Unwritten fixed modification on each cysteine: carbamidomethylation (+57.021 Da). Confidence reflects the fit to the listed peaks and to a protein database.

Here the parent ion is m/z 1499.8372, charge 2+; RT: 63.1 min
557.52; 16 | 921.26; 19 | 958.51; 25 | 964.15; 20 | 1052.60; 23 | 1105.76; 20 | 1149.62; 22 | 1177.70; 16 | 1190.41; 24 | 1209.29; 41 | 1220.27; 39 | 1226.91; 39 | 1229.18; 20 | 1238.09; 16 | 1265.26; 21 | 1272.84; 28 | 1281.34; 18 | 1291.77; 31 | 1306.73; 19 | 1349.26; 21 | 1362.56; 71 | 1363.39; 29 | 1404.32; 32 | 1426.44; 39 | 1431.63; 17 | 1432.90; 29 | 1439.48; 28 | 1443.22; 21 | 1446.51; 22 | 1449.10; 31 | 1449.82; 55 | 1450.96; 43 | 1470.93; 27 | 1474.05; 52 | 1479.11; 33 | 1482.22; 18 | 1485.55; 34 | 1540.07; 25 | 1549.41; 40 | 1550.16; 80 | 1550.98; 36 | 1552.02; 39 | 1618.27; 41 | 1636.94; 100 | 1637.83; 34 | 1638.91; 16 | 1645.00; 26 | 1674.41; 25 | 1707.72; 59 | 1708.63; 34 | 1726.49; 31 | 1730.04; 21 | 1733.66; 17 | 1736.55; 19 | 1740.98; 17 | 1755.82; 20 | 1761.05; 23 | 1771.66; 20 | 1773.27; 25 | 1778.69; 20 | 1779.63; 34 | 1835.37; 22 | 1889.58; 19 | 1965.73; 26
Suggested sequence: IVQEIPQLLDAAASPLIAEQEVLEALPK
Confidence in the match: probable, 90%
Other candidates: none close
Theoretical neutral mass: 2997.6638 Da
Precursor error: -1.3 ppm
Intensity explained: 40%
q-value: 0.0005
Protein: Neutral cholesterol ester hydrolase 1 (Nceh1, Q8BLF1)
Position in protein: 312-339
Species: Mus musculus
Peak labels:
  1636.94 y15
  1550.16 y14
  1362.56 b13
  1707.72 y16
  1449.82 b14
  1450.96 b14 iso1
  1226.91 y11
  1550.98 y14 iso1
  1708.63 y16 iso1
  1637.83 y15 iso1
  1291.77 b12
  1363.39 b13 iso1
  1432.90 b14-NH3
  1773.27 b17
  1761.05 y17-H2O
  1149.62 b10
  1443.22 y27(2+)
  1265.26 y24(2+)
  557.52 y5

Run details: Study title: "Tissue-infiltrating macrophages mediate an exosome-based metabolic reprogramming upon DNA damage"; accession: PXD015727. Organism of origin: Mus musculus. Experimental condition: run type: fraction series; material: bone marrow-derived macrophage conditioned medium; medium: serum-free medium; time: 24 hours culture; extract: SDS-PAGE gel slices, in-gel trypsin digest. enzyme=trypsin. The mass spectrometer was LTQ Orbitrap. Low-resolution MS/MS; allow 0.5 m/z on fragment masses.